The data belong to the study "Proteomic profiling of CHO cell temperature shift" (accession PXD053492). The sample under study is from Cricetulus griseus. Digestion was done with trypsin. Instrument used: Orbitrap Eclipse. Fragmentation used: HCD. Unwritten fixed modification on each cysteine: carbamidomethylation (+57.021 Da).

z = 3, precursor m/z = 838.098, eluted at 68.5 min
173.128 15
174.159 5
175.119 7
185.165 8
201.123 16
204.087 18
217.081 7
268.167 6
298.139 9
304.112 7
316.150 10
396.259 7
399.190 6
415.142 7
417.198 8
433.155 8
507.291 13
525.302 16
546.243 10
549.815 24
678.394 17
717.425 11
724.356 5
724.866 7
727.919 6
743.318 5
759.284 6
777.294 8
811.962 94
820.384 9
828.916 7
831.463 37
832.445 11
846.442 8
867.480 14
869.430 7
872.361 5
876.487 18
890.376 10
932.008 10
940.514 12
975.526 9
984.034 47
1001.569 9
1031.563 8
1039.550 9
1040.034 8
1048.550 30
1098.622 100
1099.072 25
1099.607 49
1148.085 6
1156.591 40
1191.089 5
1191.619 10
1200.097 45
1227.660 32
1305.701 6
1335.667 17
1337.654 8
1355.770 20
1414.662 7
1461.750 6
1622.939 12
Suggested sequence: ISDTESQEPAVKEPGINTTLQVR
Confidence in the match: near certain
Mods: none
Calculated mass: 2511.2817 Da
Intensity explained: 78%
Bond coverage: 16 of 22
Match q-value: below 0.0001
Order not fixed by the main ion series: P9-A10, G15-I16, T18-V22
Peak assignments: y(1) at 175.119 | y(6) at 717.425 | y(7) at 831.463 | y(9) at 1001.569 | y(10) at 1098.622 | y(10)²⁺ at 549.815 | y(11) at 1227.660 | y(12) at 1355.770 | y(12)²⁺ at 678.394 | y(13)²⁺ at 727.919 | y(15) at 1622.939 | y(15)²⁺ at 811.962 | y(16)²⁺ at 876.487 | y(17)²⁺ at 940.514 | y(18)²⁺ at 984.034 | y(19)²⁺ at 1048.550 | y(20)²⁺ at 1099.072 | y(21)²⁺ at 1156.591 | y(22)²⁺ at 1200.097 | b(2) at 201.123 | b(3) at 316.150 | b(4) at 417.198 | b(5) at 546.243 | b(8) at 890.376 | b(13) at 1414.662 | y(16)-H2O²⁺ at 867.480 | y(17)-NH3²⁺ at 932.008 | y(18)-NH3²⁺ at 975.526 | y(19)-H2O²⁺ at 1039.550 | y(19)-NH3²⁺ at 1040.034 | y(21)-NH3²⁺ at 1148.085 | y(22)-H2O²⁺ at 1191.089 | b(3)-H2O at 298.139 | b(4)-H2O at 399.190 | b(7)-H2O at 743.318 | b(8)-H2O at 872.361 | a(2) at 173.128 | internal DT at 217.081 | internal PAV at 268.167 | internal SDT at 304.112 | internal PAVK at 396.259 | internal SDTE at 433.155 | internal PAVKE at 525.302